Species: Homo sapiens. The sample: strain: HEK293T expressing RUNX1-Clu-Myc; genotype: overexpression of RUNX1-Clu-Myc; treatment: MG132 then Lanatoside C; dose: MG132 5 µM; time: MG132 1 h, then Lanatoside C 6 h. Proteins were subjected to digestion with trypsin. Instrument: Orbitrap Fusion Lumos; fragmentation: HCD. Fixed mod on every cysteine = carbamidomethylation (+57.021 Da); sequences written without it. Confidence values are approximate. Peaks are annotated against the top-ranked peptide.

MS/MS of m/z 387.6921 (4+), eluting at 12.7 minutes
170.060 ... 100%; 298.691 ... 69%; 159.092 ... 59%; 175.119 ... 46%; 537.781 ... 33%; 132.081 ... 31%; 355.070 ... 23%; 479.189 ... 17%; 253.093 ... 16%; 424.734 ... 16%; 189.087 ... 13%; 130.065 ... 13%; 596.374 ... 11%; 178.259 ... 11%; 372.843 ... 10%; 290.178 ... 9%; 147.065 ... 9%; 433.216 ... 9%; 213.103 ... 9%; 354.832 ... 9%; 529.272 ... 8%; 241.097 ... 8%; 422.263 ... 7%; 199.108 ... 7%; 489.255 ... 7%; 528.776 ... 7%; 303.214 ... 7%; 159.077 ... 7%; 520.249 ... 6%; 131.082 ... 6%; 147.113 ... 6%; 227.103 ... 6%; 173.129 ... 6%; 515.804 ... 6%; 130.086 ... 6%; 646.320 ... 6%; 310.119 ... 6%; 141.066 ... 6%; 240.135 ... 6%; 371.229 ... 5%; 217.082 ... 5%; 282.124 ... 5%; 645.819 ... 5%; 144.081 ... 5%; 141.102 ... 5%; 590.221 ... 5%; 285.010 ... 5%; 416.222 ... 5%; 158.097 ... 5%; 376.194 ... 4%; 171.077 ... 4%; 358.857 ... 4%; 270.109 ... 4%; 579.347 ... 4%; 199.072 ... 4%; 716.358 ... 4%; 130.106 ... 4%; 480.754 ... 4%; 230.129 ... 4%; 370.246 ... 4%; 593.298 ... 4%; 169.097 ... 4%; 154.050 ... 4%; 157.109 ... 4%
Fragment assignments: {"175.119": "y1 +R", "303.214": "y2 +K", "596.374": "y4 +HR", "298.691": "y4++", "424.734": "y6++ +HD", "489.255": "y7++ +E", "537.781": "y8++ +P", "358.857": "y8+++", "645.819": "y10++ +SE", "157.109": "y1-H2O", "579.347": "y4-NH3", "290.178": "y4-NH3++", "416.222": "y6-NH3++", "528.776": "y8-H2O++", "529.272": "y8-NH3++", "593.298": "y9-H2O++", "230.129": "a2", "422.263": "internal-HRK", "479.189": "internal-PEHD", "159.092": "immonium W", "646.320": "y10++ M+1"}
Proposed peptides:
  WASEPEHDHRKR (prob. 99%)
Mods: none; Formula: C66H98N24O20; Monoisotopic mass: 1546.7389 Da; Mass error: +0.2 ppm; Share of listed intensity explained: 44%; Cleavages seen: 7 of 11; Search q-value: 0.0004; Taxon: Homo sapiens; Neutral mass: 1546.739 Da; Stretches of unproven order: W1-A2, S3-E4, H7-D8, H9-R10